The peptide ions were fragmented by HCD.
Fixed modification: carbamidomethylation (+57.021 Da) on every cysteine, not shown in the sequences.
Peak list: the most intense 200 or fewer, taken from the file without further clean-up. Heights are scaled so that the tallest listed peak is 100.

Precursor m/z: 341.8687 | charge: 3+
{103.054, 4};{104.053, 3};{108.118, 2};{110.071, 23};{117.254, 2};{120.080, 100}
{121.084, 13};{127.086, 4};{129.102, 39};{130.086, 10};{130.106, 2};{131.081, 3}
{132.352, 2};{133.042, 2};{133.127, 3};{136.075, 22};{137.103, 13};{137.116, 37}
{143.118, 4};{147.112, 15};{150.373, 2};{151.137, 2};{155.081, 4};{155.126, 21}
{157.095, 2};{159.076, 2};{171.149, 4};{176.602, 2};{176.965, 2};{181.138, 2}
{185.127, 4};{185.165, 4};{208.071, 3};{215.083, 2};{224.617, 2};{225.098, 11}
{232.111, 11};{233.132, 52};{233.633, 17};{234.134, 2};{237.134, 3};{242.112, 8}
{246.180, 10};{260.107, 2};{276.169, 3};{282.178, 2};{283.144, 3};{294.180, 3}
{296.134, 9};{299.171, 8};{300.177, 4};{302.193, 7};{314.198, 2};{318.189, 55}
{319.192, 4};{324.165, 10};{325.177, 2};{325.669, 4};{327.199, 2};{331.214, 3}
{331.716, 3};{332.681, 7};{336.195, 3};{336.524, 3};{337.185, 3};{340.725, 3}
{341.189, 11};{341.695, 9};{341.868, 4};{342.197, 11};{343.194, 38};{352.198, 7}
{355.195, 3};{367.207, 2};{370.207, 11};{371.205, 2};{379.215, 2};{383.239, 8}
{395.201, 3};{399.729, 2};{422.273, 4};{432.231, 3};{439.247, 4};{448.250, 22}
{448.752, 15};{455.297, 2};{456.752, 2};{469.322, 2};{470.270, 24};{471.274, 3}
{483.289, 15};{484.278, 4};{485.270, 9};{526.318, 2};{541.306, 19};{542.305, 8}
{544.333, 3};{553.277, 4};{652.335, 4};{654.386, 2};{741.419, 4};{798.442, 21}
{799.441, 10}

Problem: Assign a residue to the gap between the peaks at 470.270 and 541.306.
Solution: The two peaks differ by 71.036; this matches alanine (A), residue mass 71.037.

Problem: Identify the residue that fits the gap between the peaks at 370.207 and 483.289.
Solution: A difference of 113.082 is observed; it matches leucine or isoleucine (L/I), residue mass 113.084.

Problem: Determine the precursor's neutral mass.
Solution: M = (m/z − 1.00728) × 3 = 1022.584 Da.

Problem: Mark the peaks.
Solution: 147.112 -> y1 | 246.180 -> y2 | 383.239 -> y3 | 470.270 -> y4 | 541.306 -> y5 | 654.386 -> y6 | 741.419 -> y7 | 798.442 -> y8 | 399.729 -> y8++ | 448.250 -> y9++ | 299.171 -> y9+++ | 370.207 -> b4 | 483.289 -> b5 | 439.247 -> b9++ | 129.102 -> y1-H2O | 130.086 -> y1-NH3 | 352.198 -> b4-H2O | 176.602 -> b4-H2O++ | 455.297 -> a5 | 336.195 -> precursor-NH3+++ | 341.868 -> precursor+++ | 242.112 -> int PGS | 296.134 -> int ASH | 324.165 -> int SHV | 355.195 -> int PGSL | 395.201 -> int ASHV | 110.071 -> immonium H | 130.106 -> y1-H2O isotope | 448.752 -> y9++ isotope | 471.274 -> y4 isotope | 542.305 -> y5 isotope | 799.441 -> y8 isotope

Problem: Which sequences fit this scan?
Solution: KPGSLASHVK
How sure: 99%